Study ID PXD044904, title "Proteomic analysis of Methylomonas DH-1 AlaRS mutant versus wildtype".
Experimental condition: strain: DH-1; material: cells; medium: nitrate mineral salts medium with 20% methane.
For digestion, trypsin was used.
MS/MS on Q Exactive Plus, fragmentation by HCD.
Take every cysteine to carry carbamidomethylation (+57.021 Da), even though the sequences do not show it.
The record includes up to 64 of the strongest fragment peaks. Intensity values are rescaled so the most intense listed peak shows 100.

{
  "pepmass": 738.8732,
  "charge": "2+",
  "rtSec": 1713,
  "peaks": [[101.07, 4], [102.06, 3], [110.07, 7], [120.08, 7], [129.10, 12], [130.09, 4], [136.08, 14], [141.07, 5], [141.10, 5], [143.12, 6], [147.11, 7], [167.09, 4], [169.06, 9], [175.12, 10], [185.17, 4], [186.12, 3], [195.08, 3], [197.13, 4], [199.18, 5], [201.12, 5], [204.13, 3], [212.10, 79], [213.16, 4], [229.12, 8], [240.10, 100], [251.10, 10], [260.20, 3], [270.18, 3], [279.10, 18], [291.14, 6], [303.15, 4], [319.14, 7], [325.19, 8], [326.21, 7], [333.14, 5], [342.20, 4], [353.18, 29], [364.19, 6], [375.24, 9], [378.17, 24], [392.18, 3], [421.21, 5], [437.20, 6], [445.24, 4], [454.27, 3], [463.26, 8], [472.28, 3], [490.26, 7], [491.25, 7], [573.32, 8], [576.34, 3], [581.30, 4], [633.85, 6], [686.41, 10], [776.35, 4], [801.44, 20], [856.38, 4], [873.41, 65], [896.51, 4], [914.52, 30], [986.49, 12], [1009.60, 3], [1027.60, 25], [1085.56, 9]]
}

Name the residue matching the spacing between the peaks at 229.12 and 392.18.
Here the gap is 163.06, a match for tyrosine (Y) with its residue mass of 163.06.

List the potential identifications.
IDYVIPGNDDSIR
Certainty: firm

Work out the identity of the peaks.
136.08 [imm Y], 175.12 [y1], 201.12 [a2], 229.12 [b2], 364.19 [a3], 375.24 [y3], 378.17 [internal DYV], 392.18 [b3], 437.20 [y8^2], 463.26 [a4], 490.26 [y4], 491.25 [b4], 776.35 [y7], 856.38 [y8-17], 873.41 [y8], 986.49 [y9], 1085.56 [y10]

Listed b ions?
b2, b3 and b4.

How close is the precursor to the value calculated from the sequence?
Calculated m/z 738.8701 implies an error of +4.2 ppm.

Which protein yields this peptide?
Small ribosomal subunit protein uS2 (rpsB, A0A177LX67, Methylomonas methanica), residues 197 to 209 (shared; other genes: 1).

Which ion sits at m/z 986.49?
m/z 986.49 is labelled y9, which refers to the last 9 residues (IPGNDDSIR), charge 1+.